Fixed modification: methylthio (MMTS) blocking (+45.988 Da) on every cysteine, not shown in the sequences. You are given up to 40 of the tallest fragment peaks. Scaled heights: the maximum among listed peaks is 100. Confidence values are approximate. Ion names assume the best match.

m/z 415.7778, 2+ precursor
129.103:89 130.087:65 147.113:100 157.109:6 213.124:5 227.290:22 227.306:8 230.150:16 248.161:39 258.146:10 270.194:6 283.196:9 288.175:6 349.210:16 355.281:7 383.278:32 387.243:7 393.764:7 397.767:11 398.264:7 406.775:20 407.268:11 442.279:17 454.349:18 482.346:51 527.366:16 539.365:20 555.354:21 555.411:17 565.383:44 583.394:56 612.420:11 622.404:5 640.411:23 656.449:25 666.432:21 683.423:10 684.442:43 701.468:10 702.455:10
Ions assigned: 147.11 y1 +K, 248.16 y2 +T, 349.21 y3 +T, 270.19 b2 +RI, 383.28 b3 +I, 482.35 b4 +V, 583.39 b5 +T, 684.44 b6 +T, 129.10 y1-H2O, 130.09 y1-NH3, 230.15 y2-H2O, 565.38 b5-H2O, 283.20 b5-H2O++, 666.43 b6-H2O, 355.28 a3, 454.35 a4, 656.45 a6, 406.78 prec-H2O++, 407.27 prec-NH3++
Putative peptide: RIIVTTK
Confidence: 0.98
PTMs: none; Calculated mass: 829.5385 Da; Mass error: +3.0 ppm; Cleavages seen: 5 of 6; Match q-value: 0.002; Precursor neutral mass: 829.541 Da; Order not shown by the fragments: R1-I2

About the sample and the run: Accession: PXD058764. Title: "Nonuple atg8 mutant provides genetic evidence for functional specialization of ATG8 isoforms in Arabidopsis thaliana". Organism of origin: Arabidopsis thaliana. Sample conditions: strain: Col-0; material: seedlings, 7-day-old; extract: streptavidin pull-down of biotinylated proteins, on-bead trypsin digest. Peptides were generated by digestion with trypsin. Instrument and fragmentation method: Orbitrap Exploris 480, HCD.